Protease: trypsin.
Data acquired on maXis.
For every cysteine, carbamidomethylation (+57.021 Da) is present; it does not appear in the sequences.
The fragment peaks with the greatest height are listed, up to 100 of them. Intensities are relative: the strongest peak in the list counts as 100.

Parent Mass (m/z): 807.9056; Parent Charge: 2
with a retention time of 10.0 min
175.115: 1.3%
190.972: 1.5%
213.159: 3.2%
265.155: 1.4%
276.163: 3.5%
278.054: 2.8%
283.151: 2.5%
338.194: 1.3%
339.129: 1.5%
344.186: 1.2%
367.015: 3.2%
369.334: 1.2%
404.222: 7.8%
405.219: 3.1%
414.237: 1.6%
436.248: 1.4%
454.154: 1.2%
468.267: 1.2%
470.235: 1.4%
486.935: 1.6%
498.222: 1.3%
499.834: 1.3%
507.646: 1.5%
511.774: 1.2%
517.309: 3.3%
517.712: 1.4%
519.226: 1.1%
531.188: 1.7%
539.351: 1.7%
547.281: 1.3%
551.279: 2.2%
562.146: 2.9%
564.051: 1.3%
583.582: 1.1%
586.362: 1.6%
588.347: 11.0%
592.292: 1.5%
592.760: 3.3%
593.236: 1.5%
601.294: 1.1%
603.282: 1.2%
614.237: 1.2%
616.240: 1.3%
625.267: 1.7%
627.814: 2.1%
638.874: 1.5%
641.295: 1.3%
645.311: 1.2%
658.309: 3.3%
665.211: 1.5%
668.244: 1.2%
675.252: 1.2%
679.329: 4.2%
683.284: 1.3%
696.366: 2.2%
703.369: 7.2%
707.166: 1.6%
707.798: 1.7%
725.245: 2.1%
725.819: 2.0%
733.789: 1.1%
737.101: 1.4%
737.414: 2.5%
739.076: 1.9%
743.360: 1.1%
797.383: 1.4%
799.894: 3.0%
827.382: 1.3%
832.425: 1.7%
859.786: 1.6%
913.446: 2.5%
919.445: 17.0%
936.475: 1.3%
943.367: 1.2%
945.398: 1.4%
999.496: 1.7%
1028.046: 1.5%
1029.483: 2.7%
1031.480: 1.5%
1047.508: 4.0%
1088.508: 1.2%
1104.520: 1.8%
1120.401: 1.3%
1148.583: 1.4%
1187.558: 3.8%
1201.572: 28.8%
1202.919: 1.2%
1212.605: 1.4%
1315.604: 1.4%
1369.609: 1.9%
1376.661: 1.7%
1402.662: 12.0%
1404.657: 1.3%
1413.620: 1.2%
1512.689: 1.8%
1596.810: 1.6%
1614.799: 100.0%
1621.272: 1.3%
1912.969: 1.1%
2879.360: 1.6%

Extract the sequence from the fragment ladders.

The neutral mass calculated from the precursor m/z 807.9056 and charge 2+ is 1613.797 Da.

Beginning at water plus a proton (19.018), read the y ions from the C-terminus:
y2 276.163: +257.145 = possibly E + K, or R + T (order not shown)
y3 404.222: +128.059 = Q
y4 517.309: +113.087 = L/I
y5 588.347: +71.038 = A
y6 703.369: +115.022 = D
y7 832.425: +129.056 = E
y8 919.445: +87.020 = S
y9 1047.508: +128.063 = Q
y10 1104.520: +57.012 = G
y11 1201.572: +97.052 = P
y12 1315.604: +114.032 = N
Difference between MH+ and the last y ion: 299.20 = an unassigned stretch

b series | from N-terminus | start H+ (1.007):
b2 213.159: +212.152 = possibly L/I + V (order not shown)
b4 414.237: +201.078 = possibly N + S (order not shown)
b? 696.366: +282.129 = an unassigned stretch

Across the two ladders, b 213.159 to the complement of y 1315.604: 87.05 = S

The steps fix {212.152}SNPGQSEDALQ{257.145}, where a mass stands for residues that they leave open. Each L may be isoleucine.

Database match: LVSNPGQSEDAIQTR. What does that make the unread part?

LV weighs 212.152, for the gap of 212.152.
TR weighs 257.149, for the gap of 257.145.
Peptide mass: 1613.801 Da (calculated).

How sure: confident
Peak identities: b2 = 213.16, y2 = 276.16, y3 = 404.22, b4 = 414.24, y4 = 517.31, b6-NH3 = 551.28, y5 = 588.35, y11-H2O++ = 592.29, y11++ = 601.29, internal PGQSED = 614.24, y12++ = 658.31, b7-NH3 = 679.33, b7 = 696.37, y6 = 703.37, y7 = 832.43, y8 = 919.45, y9-H2O = 1029.48, y9 = 1047.51, y10 = 1104.52, y11 = 1201.57, y12 = 1315.60, y13 = 1402.66, parent = 1614.80